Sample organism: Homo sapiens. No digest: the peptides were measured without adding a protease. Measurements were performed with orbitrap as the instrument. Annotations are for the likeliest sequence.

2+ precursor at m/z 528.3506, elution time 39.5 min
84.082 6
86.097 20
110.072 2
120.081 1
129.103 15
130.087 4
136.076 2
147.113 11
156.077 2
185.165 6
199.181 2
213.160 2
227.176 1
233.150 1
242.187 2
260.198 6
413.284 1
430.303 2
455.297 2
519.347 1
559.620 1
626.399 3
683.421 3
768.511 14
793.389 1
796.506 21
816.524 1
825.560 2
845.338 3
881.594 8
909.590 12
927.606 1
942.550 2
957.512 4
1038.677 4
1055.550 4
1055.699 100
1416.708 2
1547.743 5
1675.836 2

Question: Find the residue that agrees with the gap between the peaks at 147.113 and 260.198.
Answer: Observed difference: 113.085. Matching residue: leucine or isoleucine (L/I). Residue mass: 113.084.

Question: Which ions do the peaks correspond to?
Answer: [(1055.70, "prec"), (796.51, "b7"), (86.10, "imm L/I"), (129.10, "y1-H2O"), (768.51, "a7"), (909.59, "b8"), (147.11, "y1"), (881.59, "a8"), (84.08, "imm K-NH3"), (260.20, "y2"), (130.09, "y1-NH3"), (683.42, "b6"), (626.40, "b5"), (242.19, "y2-H2O"), (455.30, "b8++"), (430.30, "y4"), (519.35, "prec-H2O++"), (927.61, "y8")]

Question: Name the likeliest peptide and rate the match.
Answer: {"KRIVEGILK": 0.99}